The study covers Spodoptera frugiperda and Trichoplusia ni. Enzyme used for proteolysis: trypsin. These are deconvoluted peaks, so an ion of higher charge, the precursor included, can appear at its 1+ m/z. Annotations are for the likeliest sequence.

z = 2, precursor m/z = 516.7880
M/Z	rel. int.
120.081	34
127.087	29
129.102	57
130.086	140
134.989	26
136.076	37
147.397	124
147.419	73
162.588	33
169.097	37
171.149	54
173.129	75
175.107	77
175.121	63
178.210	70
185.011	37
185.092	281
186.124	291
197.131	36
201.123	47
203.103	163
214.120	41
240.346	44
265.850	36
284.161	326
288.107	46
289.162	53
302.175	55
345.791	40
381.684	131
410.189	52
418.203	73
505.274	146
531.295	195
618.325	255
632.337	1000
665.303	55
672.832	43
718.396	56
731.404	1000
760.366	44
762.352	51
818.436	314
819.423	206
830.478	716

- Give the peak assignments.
  175.12 y1+ +R
289.16 y2+ +N
418.20 y3+ +E
531.30 y4+ +L
632.34 y5+ +T
731.40 y6+ +V
830.48 y7+ +V
203.10 b2+ +TT
302.18 b3+ +V
185.09 b2-H2O+
284.16 b3-H2O+
175.11 a2+
173.13 internal-TV-CO
201.12 internal-TV

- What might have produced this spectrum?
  {"TTVVTLENR": "99%"}

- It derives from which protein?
  Centrosomin isoform X1 (LOC113501081, A0A7E5WBV2, Trichoplusia ni), residues 506 to 514.

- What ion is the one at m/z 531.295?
  The annotation at m/z 531.295 is y4+, which stands for the last 4 residues (LENR), charge 1+.

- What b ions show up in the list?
  b2 and b3.